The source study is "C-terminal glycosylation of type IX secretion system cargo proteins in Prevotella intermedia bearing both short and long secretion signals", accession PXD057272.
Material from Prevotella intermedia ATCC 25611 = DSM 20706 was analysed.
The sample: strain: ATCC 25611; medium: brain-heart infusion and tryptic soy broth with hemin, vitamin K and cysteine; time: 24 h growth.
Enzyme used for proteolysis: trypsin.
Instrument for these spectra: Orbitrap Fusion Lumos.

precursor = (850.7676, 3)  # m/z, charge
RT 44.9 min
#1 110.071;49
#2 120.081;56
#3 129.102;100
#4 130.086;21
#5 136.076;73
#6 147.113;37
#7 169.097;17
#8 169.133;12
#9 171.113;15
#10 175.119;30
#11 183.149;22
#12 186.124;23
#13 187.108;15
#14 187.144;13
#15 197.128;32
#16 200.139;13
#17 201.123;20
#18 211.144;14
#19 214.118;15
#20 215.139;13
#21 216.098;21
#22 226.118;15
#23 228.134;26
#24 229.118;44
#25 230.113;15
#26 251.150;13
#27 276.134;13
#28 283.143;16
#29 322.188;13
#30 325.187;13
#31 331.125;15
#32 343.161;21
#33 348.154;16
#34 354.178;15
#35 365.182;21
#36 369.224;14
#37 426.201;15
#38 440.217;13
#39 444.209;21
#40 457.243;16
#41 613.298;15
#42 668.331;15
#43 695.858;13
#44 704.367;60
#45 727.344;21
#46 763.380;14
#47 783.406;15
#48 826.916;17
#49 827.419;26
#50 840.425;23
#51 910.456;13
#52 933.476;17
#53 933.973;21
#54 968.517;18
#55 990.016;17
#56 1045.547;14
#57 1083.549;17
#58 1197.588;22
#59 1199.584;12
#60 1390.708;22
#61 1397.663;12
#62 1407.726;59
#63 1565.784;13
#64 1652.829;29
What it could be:
1. LDNTQLNVSGTPLNDKLNTFW[Dioxidation]K (fairly confident, 90%)
Modified residues: dioxidation on W21; Molecular formula: C112H176N30O38; Mass error: +1.9 ppm; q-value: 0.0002; Neutral mass: 2549.281 Da; Order not shown by the fragments: L1-D2, N7-V8, G10-T11, P12-L13, T19-F20
Peak annotations: 147.11 y1, 365.18 y2, 613.30 y4, 727.34 y5, 840.43 y6, 968.52 y7, 1083.55 y8, 1197.59 y9, 1407.73 y11, 704.37 y11 2+, 1565.78 y13, 783.41 y13 2+, 1652.83 y14, 826.92 y14 2+, 933.48 y16 2+, 990.02 y17 2+, 229.12 b2, 343.16 b3, 444.21 b4, 129.10 y1-H2O, 130.09 y1-NH3, 348.15 y2-NH3, 1390.71 y11-NH3, 695.86 y11-NH3 2+, 426.20 b4-H2O, 668.33 b6-NH3, 201.12 a2, 169.10 VS-H2O internal, 183.15 PL-CO internal, 186.12 NV-CO internal, 187.11 VS internal, 200.14 LN-CO internal, 211.14 PL internal, 214.12 NV internal, 216.10 NT internal, 228.13 LN internal, 230.11 TQ internal, 325.19 PLN internal, 331.13 DNT internal, 440.22 PLND internal, 457.24 NTQL internal, 120.08 imm F, 827.42 y14 2+ M+1, 933.97 y16 2+ M+1